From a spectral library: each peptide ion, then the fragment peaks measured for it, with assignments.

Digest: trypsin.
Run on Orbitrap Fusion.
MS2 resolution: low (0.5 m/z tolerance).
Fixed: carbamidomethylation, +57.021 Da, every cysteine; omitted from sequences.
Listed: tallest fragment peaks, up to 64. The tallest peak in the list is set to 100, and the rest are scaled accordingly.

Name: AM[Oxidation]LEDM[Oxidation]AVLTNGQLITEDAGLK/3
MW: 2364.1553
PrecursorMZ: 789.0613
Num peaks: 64
136.00 21
147.10 16 y1+
159.02 21
185.13 16
187.12 21
219.06 31 b2+
229.16 15
244.14 19
299.13 18
383.10 15
428.22 24
433.14 19
450.20 14
478.19 17
547.25 15
563.25 15
615.27 19 y6-NH3+
617.29 19
632.25 14 y6+
663.28 14
675.26 16
682.35 14
723.27 21 b6+
724.28 15
733.36 98 y7+
734.32 33 y7+ 13C
735.74 21
776.36 21 b7-H2O+
779.83 26
780.36 38
780.86 23
783.53 18
794.25 19 b7+
795.27 22
829.33 22
846.47 100 y8+
847.40 57 y8+ 13C
848.18 17
858.41 19 b16-H2O++
875.39 25 b8-H2O+
876.33 15 b8-H2O+ 13C
893.34 52 b8+
894.28 16 b8+ 13C
942.38 17
959.52 39 y9+
960.47 34
961.43 16
970.43 20
987.44 33
988.45 21
1004.46 21
1006.44 21 b9+
1007.36 14 b9+ 13C
1008.39 18
1018.99 15
1019.45 17
1056.38 16
1087.47 15 y10+
1100.52 21
1101.46 16
1133.50 32
1145.46 19
1203.53 15 b11-H2O+
1246.54 15
Reliability: 99%

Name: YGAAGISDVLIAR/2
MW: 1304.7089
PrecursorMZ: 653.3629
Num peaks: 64
120.12 8
129.09 14
130.07 11
136.06 39
143.08 13
147.09 13
157.09 12 y1-H2O+
159.04 10
171.07 8
173.15 11
175.11 15 y1+
185.12 14
187.07 14
199.15 15
200.11 10
201.14 21
215.10 14
221.12 36 b2+
229.12 8 y2-NH3+
243.09 11
246.12 12 y2+
247.14 8
272.18 9
286.16 10
292.14 55 b3+
293.16 8
335.18 13 a4+
341.21 9 y3-H2O+
342.17 11 y3-NH3+
359.21 10 y3+
363.15 10 b4+
375.19 8
392.21 9 a5+
420.12 11 b5+
472.31 11 y4+
488.24 8
505.24 12 a6+
559.30 8
571.38 20 y5+
575.39 8
632.63 8
644.33 16 prec-H2O++
644.86 8
651.35 13
686.39 16 y6+
687.36 9 y6+ 13C
764.32 13
772.38 8
773.44 100 y7+
774.39 32 y7+ 13C
775.36 8
787.33 9
886.50 19 y8+
887.46 12 y8+ 13C
892.41 11
943.51 79 y9+
944.49 36 y9+ 13C
993.48 10
1014.55 42 y10+
1015.55 20 y10+ 13C
1064.47 12
1085.55 11 y11+
1142.55 12 y12+
1143.60 9 y12+ 13C
Reliability: 99%

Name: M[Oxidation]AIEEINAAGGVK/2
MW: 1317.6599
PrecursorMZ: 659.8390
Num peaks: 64
127.07 4
129.07 5 y1-H2O+
130.06 4
136.06 6
147.05 8 y1+
155.04 5
157.05 3
175.04 4
191.05 31 a2+
201.03 4 b2-H2O+
215.09 4
219.05 43 b2+
220.00 4
240.11 11
243.10 6
244.08 4
250.11 4
268.12 10
277.10 3
304.12 6 a3+
314.22 4 b3-H2O+
332.14 56 b3+
333.19 10
360.18 12 y4+
431.22 11 y5+
461.17 7 b4+
502.22 7 y6+
547.12 6
572.27 3 b5-H2O+
590.21 5 b5+
591.22 5
591.80 5
610.24 3
616.32 23 y7+
617.32 9 y7+ 13C
618.75 4
619.20 5
627.24 5
627.76 16
628.22 11
649.26 4
650.77 6 prec-H2O++
651.24 4
672.29 3
703.28 3 b6+
729.36 30 y8+
730.36 10 y8+ 13C
772.32 5
840.40 3 y9-H2O+
858.38 42 y9+
859.39 16 y9+ 13C
863.29 4
969.42 9 y10-H2O+
970.40 6
987.47 100 y10+
987.99 5
988.45 49
989.36 5
1100.53 47 y11+
1101.49 27 y11+ 13C
1171.53 9 y12+
1172.55 5 b12+
1181.54 6
1182.55 3
Reliability: 99%

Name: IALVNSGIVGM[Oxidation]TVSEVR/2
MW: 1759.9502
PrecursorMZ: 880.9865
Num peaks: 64
185.06 53 b2+
186.11 24
199.03 21
274.14 30 y2+
284.07 19
298.13 84 b3+
369.18 28 a4+
412.14 19
434.05 19
471.21 19
485.19 20
490.26 26 y4+
494.26 19 b5-NH3+
526.25 19
637.59 20
655.31 21 b7+
682.97 30 y13++
688.27 23
690.30 21 y6+
709.27 19
751.32 30 b8-NH3+
760.18 19
761.24 27
773.43 25
782.63 21
788.86 20 y15++
789.22 29
807.32 20
815.66 22
818.38 27
824.30 19 y16++
825.33 19
830.40 34
831.31 20
832.33 19
841.47 19
845.31 20
850.28 24
859.23 20
860.33 20
871.98 33
872.35 33 prec-H2O++
872.86 28
894.37 100 y8+
895.32 47 y8+ 13C
929.41 48
978.33 21
980.94 19
993.47 87 y9+
994.40 34 y9+ 13C
995.37 24
1023.48 21
1099.58 26
1107.51 25
1108.39 19
1163.57 37 y11+
1164.52 22 y11+ 13C
1250.47 21 y12+
1251.64 19 y12+ 13C
1334.63 37
1349.54 19
1364.63 45 y13+
1365.63 34 y13+ 13C
1366.58 20
Reliability: 99%